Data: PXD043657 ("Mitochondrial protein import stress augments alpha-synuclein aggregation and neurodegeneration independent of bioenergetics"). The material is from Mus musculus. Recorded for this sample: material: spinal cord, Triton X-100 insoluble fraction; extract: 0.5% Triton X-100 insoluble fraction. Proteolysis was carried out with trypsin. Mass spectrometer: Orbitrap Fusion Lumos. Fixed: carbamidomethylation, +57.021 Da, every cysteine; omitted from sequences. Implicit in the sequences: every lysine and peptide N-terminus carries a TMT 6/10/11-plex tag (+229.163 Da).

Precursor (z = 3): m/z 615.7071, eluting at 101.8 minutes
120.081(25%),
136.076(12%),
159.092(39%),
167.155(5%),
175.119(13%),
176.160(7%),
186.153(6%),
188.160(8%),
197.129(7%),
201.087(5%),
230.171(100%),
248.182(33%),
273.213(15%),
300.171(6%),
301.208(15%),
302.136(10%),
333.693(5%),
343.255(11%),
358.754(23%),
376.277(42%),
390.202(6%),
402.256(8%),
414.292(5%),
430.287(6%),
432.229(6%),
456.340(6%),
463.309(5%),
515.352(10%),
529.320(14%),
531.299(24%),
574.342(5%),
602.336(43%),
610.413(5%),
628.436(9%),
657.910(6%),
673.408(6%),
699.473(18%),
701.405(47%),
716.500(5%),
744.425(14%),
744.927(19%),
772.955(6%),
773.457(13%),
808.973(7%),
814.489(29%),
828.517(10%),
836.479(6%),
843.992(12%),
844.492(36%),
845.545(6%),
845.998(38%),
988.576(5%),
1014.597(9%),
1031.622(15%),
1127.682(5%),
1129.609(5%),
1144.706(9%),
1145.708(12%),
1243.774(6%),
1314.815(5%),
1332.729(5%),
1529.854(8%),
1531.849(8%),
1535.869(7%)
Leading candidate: ATEAVLWEALRK
Confidence: 99%
Modifications: only the fixed ones | Precursor error: +3.7 ppm | Order taken from the database: A9-R11
Assigned peaks: 159.092 imm W; 201.087 internal EA; 230.171 whole tag; 273.213 a1; 300.171 internal LW; 301.208 b1; 302.136 internal TEA; 358.754 y4++; 376.277 y1; 402.256 b2; 515.352 y2-NH3; 531.299 b3; 574.342 a4; 602.336 b4; 628.436 y3-NH3; 657.910 y9++; 673.408 a5; 699.473 y4-NH3; 701.405 b5; 716.500 y4; 772.955 y11++; 814.489 b6; 828.517 y5-NH3; 845.545 y5; 1014.597 y6-NH3; 1031.622 y6; 1127.682 y7-NH3; 1129.609 b8; 1144.706 y7; 1145.708 y7 M+1; 1243.774 y8; 1314.815 y9